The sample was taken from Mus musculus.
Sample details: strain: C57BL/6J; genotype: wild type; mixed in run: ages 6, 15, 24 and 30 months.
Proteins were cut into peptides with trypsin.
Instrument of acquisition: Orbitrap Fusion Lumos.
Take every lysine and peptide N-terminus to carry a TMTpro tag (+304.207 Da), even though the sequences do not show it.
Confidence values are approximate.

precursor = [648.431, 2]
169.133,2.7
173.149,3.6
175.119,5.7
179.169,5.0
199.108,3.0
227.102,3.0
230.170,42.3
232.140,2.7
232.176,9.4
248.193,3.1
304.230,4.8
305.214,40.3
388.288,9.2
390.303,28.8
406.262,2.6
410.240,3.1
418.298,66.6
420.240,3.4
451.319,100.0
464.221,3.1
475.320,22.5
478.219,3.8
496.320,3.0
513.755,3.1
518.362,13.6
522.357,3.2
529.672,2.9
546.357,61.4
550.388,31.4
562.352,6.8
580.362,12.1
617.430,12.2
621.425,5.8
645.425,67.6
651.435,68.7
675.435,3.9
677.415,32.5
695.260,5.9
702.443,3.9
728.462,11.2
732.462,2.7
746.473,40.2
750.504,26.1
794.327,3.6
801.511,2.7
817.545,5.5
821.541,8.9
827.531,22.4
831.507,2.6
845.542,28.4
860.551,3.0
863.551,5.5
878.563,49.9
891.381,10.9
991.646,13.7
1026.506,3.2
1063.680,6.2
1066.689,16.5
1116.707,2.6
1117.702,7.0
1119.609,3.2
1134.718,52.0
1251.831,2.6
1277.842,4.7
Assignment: LGAVTVK
Est. probability: 99%
Modified residues: only the fixed ones | Elemental formula: C47[13C]14H108N10[15N]4O15 | Monoisotopic mass: 1294.8470 Da | Backbone bonds with an ion: 6 of 6 | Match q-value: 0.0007 | Source protein: Protein unc-13 homolog D (Unc13d, B2RUP2) | Position in protein: 910-916 | Species: Mus musculus
Ion assignments:
169.133,2.7 unassigned
173.149,3.6 unassigned
175.119,5.7 unassigned
179.169,5.0 unassigned
199.108,3.0 unassigned
227.102,3.0 unassigned
230.170,42.3 unassigned
232.140,2.7 unassigned
232.176,9.4 unassigned
248.193,3.1 unassigned
304.230,4.8 unassigned
305.214,40.3 cleaved tag
388.288,9.2 unassigned
390.303,28.8 a1
406.262,2.6 unassigned
410.240,3.1 unassigned
418.298,66.6 b1
420.240,3.4 unassigned
451.319,100.0 y1
464.221,3.1 unassigned
475.320,22.5 b2
478.219,3.8 unassigned
496.320,3.0 unassigned
513.755,3.1 unassigned
518.362,13.6 a3
522.357,3.2 unassigned
529.672,2.9 unassigned
546.357,61.4 b3
550.388,31.4 y2
562.352,6.8 unassigned
580.362,12.1 unassigned
617.430,12.2 a4
621.425,5.8 unassigned
645.425,67.6 b4
651.435,68.7 y3
675.435,3.9 unassigned
677.415,32.5 unassigned
695.260,5.9 unassigned
702.443,3.9 unassigned
728.462,11.2 b5-18
732.462,2.7 unassigned
746.473,40.2 b5
750.504,26.1 y4
794.327,3.6 unassigned
801.511,2.7 unassigned
817.545,5.5 a6
821.541,8.9 y5
827.531,22.4 b6-18
831.507,2.6 unassigned
845.542,28.4 b6
860.551,3.0 y6-18
863.551,5.5 unassigned
878.563,49.9 y6
891.381,10.9 unassigned
991.646,13.7 unassigned
1026.506,3.2 unassigned
1063.680,6.2 unassigned
1066.689,16.5 unassigned
1116.707,2.6 unassigned
1117.702,7.0 unassigned
1119.609,3.2 unassigned
1134.718,52.0 unassigned
1251.831,2.6 unassigned
1277.842,4.7 unassigned